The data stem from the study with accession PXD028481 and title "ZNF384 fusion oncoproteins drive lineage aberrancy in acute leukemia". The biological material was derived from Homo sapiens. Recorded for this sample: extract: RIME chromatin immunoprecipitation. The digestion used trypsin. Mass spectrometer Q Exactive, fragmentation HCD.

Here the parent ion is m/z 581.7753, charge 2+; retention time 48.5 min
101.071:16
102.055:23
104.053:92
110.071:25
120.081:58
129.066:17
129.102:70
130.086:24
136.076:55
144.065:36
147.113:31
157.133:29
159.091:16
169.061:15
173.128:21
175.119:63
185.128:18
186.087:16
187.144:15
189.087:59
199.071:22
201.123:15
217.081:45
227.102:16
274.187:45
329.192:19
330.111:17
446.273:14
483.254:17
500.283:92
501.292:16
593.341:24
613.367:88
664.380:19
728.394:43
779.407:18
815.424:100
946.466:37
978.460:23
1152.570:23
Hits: {"DTMSDLPEVR": "99%"}
PTMs: none; Calculated mass: 1161.5336 Da; Error: +2.1 ppm; Share of listed intensity explained: 55%; Backbone bonds with an ion: 7 of 9; Source protein: DNA (cytosine-5)-methyltransferase 1 (DNMT1, P26358); Location: 1369-1378; Order taken from the database: D1-T2, P7-E8
Peaks accounted for: E immonium (102.06); M immonium (104.05); y1 (175.12); a2 (189.09); b2-H2O (199.07); b2 (217.08); internal PE (227.10); y2 (274.19); b3-H2O (330.11); y4-NH3 (483.25); y4 (500.28); y5 (613.37); y6 (728.39); y7 (815.42); y8 (946.47)
Probable co-eluting peptide: GQM(ox)QKPFEDASFALR (3+, m/z 580.95): b2 (186.09); y5 (593.34); y6 (664.38); y7 (779.41); y10 (1152.57)